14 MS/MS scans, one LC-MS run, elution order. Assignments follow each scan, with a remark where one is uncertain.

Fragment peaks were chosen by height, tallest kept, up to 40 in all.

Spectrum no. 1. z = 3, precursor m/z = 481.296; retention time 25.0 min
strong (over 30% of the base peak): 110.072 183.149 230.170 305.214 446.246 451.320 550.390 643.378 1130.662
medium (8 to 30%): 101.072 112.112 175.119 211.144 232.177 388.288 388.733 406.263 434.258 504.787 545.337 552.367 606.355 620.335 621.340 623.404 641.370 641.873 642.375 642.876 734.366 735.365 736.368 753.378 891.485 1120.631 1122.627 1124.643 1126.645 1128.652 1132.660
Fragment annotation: y1 = 451.320; intact tag = 305.214; b5²⁺ = 446.246; y2 = 550.390; b4²⁺ = 388.733; b2-NH3 = 545.337; b1 = 406.263; b5 = 891.485
Plausible peptides:
  [+304.2071]-TRVDDVK[+304.2071] selected as M+1	0.95
Calculated mass: 1439.8593 Da

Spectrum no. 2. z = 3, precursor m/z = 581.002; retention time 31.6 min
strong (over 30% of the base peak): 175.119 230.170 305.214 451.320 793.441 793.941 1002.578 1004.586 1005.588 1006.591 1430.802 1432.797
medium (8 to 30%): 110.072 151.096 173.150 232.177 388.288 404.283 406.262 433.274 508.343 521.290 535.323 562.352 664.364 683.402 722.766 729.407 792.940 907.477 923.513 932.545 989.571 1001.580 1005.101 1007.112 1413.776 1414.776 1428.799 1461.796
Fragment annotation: intact tag = 305.214; y1 = 175.119; b1 = 404.283; b3 = 664.364; b2 = 535.323; y5-NH3 = 932.545
Plausible peptides:
  [+304.2071]-VMEQENVK[+304.2071]R	0.60

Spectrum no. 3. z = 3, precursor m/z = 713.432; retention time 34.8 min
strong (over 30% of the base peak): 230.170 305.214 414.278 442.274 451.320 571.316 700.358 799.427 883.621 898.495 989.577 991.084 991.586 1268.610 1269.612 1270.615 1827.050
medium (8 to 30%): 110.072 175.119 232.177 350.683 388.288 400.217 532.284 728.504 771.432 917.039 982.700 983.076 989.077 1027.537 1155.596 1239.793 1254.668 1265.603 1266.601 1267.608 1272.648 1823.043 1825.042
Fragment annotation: y1 = 451.320; b1 = 442.274; intact tag = 305.214; b3 = 700.358; b4 = 799.427; b2 = 571.316; b5 = 898.495; a1 = 414.278; y2 = 883.621; b6 = 1027.537; b3²⁺ = 350.683; b7 = 1155.596; b4²⁺ = 400.217; immonium H = 110.072; b8 = 1254.668; y5 = 1239.793; a4 = 771.432; y3 = 982.700
Plausible peptides:
  [+304.2071]-HEEVVEQVK[+304.2071]K[+304.2071] selected as M+1	0.99
Calculated mass: 2136.2724 Da

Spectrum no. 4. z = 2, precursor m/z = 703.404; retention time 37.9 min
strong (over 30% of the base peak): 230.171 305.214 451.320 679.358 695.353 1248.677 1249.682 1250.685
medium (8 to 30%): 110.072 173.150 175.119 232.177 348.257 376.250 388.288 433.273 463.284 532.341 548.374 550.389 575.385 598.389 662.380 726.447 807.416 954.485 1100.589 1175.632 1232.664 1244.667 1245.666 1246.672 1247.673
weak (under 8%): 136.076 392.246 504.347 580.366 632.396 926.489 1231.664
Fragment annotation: y1 = 451.320; intact tag = 305.214; b4 = 679.358; b1 = 376.250; b6 = 954.485; a1 = 348.257; b5 = 807.416; y3 = 726.447; y2 = 598.389; b2 = 463.284; a6 = 926.489
Plausible peptides:
  [+304.2071]-ASTDQFK[+304.2071] selected as M+1	0.98
Calculated mass: 1403.7906 Da

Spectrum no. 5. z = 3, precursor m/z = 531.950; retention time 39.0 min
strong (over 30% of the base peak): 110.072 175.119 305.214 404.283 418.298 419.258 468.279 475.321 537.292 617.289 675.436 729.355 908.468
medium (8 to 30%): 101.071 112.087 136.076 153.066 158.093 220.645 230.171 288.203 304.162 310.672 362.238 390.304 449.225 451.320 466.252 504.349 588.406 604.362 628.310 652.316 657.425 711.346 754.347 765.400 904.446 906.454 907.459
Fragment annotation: immonium H = 110.072; y1 = 175.119; intact tag = 305.214; y5-CH4SO = 617.289; b2 = 475.321; b4 = 675.436; y6-CH4SO = 754.347; y2 = 304.162; b3 = 588.406; b4-H2O = 657.425; y1-NH3 = 158.093; b1 = 362.238; immonium R-NH3 = 112.087
Plausible peptides:
  [+304.2071]-GLLSVHTM[+15.9949]EER selected as M+2	0.75
  [+304.2071]-GIEERC[+57.0215]EQIR	0.10
More than one sequence is compatible with the scan.

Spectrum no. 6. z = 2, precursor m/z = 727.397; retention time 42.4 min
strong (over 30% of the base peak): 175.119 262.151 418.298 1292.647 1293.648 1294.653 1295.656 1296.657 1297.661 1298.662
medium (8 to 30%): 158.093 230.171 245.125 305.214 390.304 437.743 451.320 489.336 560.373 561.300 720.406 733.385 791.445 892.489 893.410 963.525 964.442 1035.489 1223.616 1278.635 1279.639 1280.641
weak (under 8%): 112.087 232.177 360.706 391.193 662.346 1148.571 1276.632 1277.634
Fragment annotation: y2 = 262.151; b1 = 418.298; y1 = 175.119; y10 = 1035.489; intact tag = 305.214; a1 = 390.304; b2 = 489.336; b3 = 560.373; y1-NH3 = 158.093; y2-NH3 = 245.125; b4 = 720.406; b7 = 963.525; b5 = 791.445; y7 = 733.385; y8 = 893.410; b6 = 892.489; y5 = 561.300; immonium R-NH3 = 112.087; y3 = 391.193; y6 = 662.346
Plausible peptides:
  [+304.2071]-LAAC[+57.0215]ATAVESR selected as M+1	0.99
Calculated mass: 1451.7727 Da

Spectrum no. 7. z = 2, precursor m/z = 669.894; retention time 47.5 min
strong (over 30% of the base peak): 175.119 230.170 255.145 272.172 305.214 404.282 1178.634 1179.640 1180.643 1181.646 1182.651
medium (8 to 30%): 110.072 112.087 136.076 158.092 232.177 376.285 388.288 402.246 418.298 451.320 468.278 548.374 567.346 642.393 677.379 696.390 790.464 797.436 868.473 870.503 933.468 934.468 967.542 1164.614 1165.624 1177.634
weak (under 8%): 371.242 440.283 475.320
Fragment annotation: intact tag = 305.214; y1 = 175.119; y2 = 272.172; y2-NH3 = 255.145; y6 = 642.393; b5 = 868.473; b1 = 468.278; immonium Y = 136.076; b6 = 967.542; b4 = 797.436; y8 = 870.503; b3 = 696.390; immonium R-NH3 = 112.087; y1-NH3 = 158.092; b2 = 567.346; y3 = 371.242; a1 = 440.283
Plausible peptides:
  [+304.2071]-YVETAVVPR selected as M+1	0.99
Calculated mass: 1336.7675 Da

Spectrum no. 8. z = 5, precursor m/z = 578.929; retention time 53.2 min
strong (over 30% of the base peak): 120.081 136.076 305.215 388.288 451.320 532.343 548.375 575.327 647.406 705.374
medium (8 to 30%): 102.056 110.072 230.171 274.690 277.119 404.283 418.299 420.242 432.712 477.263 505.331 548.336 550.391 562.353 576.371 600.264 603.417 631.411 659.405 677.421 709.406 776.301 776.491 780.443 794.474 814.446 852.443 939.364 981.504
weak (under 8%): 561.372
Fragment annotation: immonium F = 120.081; y1 = 451.320; b4 = 705.374; y9²⁺ = 575.327; internal-VDK[+304.2071] = 647.406; intact tag = 305.215; immonium E = 102.056; b2 = 477.263; a3 = 548.336; immonium H = 110.072; y2 = 550.391; b5 = 852.443; internal-EF = 277.119; b1 = 420.242; b9²⁺ = 814.446
Plausible peptides:
  [+304.2071]-DGVEFEVDK[+304.2071]IPGGHGGHVK[+304.2071] selected as M+1	0.99
Calculated mass: 2888.5966 Da

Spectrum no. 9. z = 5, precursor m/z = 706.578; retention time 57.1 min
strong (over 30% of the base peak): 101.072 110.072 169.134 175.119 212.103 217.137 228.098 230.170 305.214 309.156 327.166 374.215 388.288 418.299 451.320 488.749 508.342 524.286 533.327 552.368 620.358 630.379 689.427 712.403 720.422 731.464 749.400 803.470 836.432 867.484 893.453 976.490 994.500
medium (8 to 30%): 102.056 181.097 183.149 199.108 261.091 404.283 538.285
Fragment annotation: y1 = 451.320; b7-H2O = 976.490; y12²⁺ = 867.484; b4 = 749.400; y2 = 552.368; b2 = 533.327; immonium H = 110.072; internal-PTQ-H2O = 309.156; b1 = 418.299; b7 = 994.500; internal-PTQ = 327.166; intact tag = 305.214; immonium Q = 101.072; y4 = 803.470; b3 = 620.358; b6 = 893.453; internal-PN = 212.103; b5 = 836.432; y3 = 689.427; y9²⁺ = 712.403; internal-PT-H2O = 181.097; immonium E = 102.056; internal-ME = 261.091; internal-PT = 199.108
Plausible peptides:
  [+304.2071]-IDSESGTVIMEPTQPNVHEQLINHTK[+304.2071] selected as M+3	0.98
Calculated mass: 3524.8430 Da

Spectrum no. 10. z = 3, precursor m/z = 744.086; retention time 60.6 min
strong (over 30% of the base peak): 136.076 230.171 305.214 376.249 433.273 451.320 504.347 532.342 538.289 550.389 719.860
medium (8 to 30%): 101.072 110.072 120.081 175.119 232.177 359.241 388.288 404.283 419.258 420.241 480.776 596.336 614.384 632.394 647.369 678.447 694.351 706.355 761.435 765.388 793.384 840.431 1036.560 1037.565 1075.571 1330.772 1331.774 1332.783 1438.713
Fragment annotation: y1 = 451.320; intact tag = 305.214; b7²⁺ = 538.289; b10²⁺ = 719.860; y2 = 550.389; immonium Y = 136.076; b12²⁺ = 840.431; b1 = 420.241; b3 = 632.394; b7 = 1075.571; immonium Q = 101.072; b3-H2O = 614.384; b10 = 1438.713; y3 = 678.447; b6²⁺ = 480.776
Plausible peptides:
  [+304.2071]-DVLRGDDAYELQVK[+304.2071] selected as M+1	0.99
Calculated mass: 2228.2298 Da

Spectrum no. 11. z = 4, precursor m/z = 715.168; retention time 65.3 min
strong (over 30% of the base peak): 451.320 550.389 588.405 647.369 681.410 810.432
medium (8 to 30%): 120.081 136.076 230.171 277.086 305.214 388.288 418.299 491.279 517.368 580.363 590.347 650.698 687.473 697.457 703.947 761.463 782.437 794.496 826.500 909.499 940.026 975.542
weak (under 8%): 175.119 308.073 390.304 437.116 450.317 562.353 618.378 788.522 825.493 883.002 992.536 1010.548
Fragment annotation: y1 = 451.320; y3 = 681.410; b3 = 588.405; b4 = 687.473; y2 = 580.363; b1 = 418.299; y4 = 794.496; intact tag = 305.214; b2 = 517.368; b8²⁺ = 703.947; b9²⁺ = 761.463; b13²⁺ = 975.542; b12²⁺ = 940.026; b5 = 788.522; b11²⁺ = 883.002; y2-H2O = 562.353; b10²⁺ = 825.493; a1 = 390.304
Plausible peptides:
  [+304.2071]-IVAVTGEK[+304.2071]DQDNALITEK[+304.2071] selected as M+1	0.99
Calculated mass: 2855.6426 Da

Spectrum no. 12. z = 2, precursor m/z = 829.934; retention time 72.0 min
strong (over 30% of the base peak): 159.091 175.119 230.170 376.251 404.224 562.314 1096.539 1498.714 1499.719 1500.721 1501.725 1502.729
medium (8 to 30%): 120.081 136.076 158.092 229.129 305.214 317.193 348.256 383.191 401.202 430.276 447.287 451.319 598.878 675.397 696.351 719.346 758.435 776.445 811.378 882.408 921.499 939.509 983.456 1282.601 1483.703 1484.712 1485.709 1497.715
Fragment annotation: y9 = 1096.539; y1 = 175.119; y4 = 404.224; b3 = 562.314; immonium W = 159.091; b1 = 376.251; intact tag = 305.214; immonium Y = 136.076; b5 = 776.445; b6 = 939.509; y1-NH3 = 158.092; b4 = 675.397; y2-NH3 = 229.129; b5-H2O = 758.435; a1 = 348.256; y11 = 1282.601; y8 = 983.456; internal-ADLT = 401.202; y3 = 317.193; y6 = 719.346; y7 = 882.408; b6-H2O = 921.499; b2 = 447.287
Plausible peptides:
  [+304.2071]-AADLTYWESAAR selected as M+1	0.99
Calculated mass: 1656.8432 Da

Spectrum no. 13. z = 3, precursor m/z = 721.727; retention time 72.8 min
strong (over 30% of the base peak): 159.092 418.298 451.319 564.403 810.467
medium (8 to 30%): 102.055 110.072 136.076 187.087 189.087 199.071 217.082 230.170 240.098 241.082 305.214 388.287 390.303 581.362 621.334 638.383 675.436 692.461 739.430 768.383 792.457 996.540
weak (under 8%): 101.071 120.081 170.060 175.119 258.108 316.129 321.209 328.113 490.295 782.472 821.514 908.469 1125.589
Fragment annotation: y1 = 451.319; immonium W = 159.092; b5 = 810.467; y2 = 564.403; b1 = 418.298; b4 = 739.430; intact tag = 305.214; immonium E = 102.055; internal-ES = 217.082; immonium Y = 136.076; b2 = 581.362; b6 = 996.540; a1 = 390.303; b3 = 638.383; y3 = 692.461; b5-H2O = 792.457; y3-NH3 = 675.436; internal-EQ-H2O = 240.098; internal-ES-H2O = 199.071; internal-ES-CO = 189.087; a5 = 782.472; b7 = 1125.589; internal-WE = 316.129; immonium Q = 101.071; internal-EQ = 258.108
Plausible peptides:
  [+304.2071]-IYGTAWESEEQLK[+304.2071] selected as M+1	0.99
Calculated mass: 2161.1552 Da

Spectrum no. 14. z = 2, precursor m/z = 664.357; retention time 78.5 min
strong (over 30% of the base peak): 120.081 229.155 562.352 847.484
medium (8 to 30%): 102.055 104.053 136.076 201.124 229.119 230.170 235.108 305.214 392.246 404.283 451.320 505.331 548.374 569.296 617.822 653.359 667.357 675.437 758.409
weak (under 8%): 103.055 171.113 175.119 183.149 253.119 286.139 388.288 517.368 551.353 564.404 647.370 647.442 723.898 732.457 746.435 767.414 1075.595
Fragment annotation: immonium F = 120.081; b3 = 562.352; b6 = 847.484; y2-H2O = 235.108; b1 = 392.246; intact tag = 305.214; b2 = 505.331; b4 = 675.437; internal-DL = 229.119; internal-DL-CO = 201.124; y2 = 253.119; b8 = 1075.595; internal-LG = 171.113; a4 = 647.442; internal-LGD = 286.139; b5 = 732.457
Plausible peptides:
  [+304.2071]-SLGLGDLDFS	0.99
Calculated mass: 1326.6992 Da

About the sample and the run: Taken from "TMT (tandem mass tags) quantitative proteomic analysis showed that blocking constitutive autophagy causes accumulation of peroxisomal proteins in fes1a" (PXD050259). The sample under study is from Arabidopsis thaliana. Conditions of this sample: material: seedlings; medium: MS solid medium. Protein cleavage by trypsin. Acquisition: HCD on Q Exactive HF.